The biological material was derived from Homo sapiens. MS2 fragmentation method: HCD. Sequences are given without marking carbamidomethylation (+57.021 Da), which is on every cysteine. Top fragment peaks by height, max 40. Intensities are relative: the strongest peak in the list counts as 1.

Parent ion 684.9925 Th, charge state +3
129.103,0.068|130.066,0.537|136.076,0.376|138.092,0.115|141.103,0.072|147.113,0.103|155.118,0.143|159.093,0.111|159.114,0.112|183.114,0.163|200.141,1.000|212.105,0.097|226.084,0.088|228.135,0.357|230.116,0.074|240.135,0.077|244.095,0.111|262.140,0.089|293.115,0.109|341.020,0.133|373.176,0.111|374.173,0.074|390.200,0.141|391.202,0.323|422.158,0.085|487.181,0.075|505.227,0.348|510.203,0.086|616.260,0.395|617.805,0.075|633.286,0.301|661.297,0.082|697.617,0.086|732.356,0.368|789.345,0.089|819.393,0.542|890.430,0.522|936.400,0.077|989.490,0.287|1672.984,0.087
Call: NLYEEWTQVASVQDQDK (0.99)
Theoretical neutral mass: 2051.9436 Da
Mass error: +5.9 ppm
Matched intensity: 76%
Backbone bonds with an ion: 12 of 16
Protein: Rho GTPase-activating protein 17 (ARHGAP17, Q68EM7)
Location: 339-355
Species: Homo sapiens
Measured neutral mass: 2051.956 Da
Peak labels: [(129.103, "y1-H2O"), (136.076, "imm Y"), (147.113, "y1"), (159.093, "imm W"), (200.141, "a2"), (212.105, "internal TQ-H2O"), (228.135, "b2"), (230.116, "internal TQ"), (244.095, "internal QD"), (262.140, "y2"), (293.115, "internal YE"), (373.176, "y3-NH3"), (374.173, "b3-NH3"), (390.200, "y3"), (391.202, "b3"), (422.158, "internal YEE"), (487.181, "internal QDQD"), (505.227, "y4"), (616.260, "y5-NH3"), (633.286, "y5"), (732.356, "y6"), (819.393, "y7"), (890.430, "y8"), (936.400, "b7"), (989.490, "y9")]